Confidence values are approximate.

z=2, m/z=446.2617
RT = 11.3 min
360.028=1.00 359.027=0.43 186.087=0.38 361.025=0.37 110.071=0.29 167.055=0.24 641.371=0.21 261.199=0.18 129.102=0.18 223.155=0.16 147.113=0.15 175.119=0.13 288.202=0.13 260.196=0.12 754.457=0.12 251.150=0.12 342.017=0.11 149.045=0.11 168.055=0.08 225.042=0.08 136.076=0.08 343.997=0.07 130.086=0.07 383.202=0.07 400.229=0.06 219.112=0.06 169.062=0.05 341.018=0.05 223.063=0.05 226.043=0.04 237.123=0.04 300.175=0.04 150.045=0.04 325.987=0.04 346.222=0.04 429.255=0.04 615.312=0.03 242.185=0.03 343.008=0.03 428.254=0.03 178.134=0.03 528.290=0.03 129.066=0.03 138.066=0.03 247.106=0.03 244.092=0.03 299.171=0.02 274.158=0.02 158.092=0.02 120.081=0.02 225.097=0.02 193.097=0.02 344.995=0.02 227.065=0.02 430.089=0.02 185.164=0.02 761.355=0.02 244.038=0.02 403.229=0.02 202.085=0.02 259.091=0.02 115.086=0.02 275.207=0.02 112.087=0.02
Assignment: HLLQPQR (confident)
Chemical formula: C39H66N14O10 | Monoisotopic mass: 890.5086 Da | Precursor error: +0.2 ppm | Matched intensity: 21% | Backbone bonds with an ion: 5 of 6 | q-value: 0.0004 | Precursor neutral mass: 890.509 Da
Assigned peaks: imm H 110.071; imm R-NH3 112.087; y1-NH3 158.092; y1 175.119; a2 223.155; b2 251.150; b3-H2O 346.222; y3-NH3 383.202; y3 400.229; y4 528.290; y5 641.371; y6 754.457

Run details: The protease used was trypsin. Acquired on Q Exactive with HCD.